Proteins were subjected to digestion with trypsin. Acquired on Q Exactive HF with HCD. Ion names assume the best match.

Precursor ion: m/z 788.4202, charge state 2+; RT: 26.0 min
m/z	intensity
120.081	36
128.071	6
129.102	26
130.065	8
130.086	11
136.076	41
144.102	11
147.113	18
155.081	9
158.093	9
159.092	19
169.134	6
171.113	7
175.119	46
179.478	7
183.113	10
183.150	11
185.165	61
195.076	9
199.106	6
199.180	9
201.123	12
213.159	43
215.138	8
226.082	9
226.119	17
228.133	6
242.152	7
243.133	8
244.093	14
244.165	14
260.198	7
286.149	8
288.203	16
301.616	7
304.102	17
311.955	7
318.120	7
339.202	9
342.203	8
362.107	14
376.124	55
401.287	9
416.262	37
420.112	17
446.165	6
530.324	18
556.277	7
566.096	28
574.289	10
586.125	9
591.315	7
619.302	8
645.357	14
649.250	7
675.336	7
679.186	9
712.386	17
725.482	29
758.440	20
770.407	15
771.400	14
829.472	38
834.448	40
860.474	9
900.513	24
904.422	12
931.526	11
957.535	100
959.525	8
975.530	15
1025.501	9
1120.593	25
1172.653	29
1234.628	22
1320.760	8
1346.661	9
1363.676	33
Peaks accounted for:
175.12  y1
288.20  y2
401.29  y3
530.32  y4
645.36  y5
758.44  y6
829.47  y7
900.51  y8
957.54  y9
1120.59  y10
1234.63  y11
1363.68  y12
213.16  b2
342.20  b3
619.30  b5
158.09  y1-NH3
1346.66  y12-NH3
185.17  a2
591.32  a5
215.14  EI-CO internal
226.08  EN-H2O internal
243.13  EI internal
244.09  EN internal
136.08  Imm-Y
Possible identities:
  LVENYGAALDEILR	confident, 99%
Modifications: none
Molecular formula: C70H114N18O23
Monoisotopic mass: 1574.8304 Da
Precursor error: -2.9 ppm
Matched intensity: 44%
Cleavages seen: 12 of 13
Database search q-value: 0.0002
Precursor neutral mass: 1574.826 Da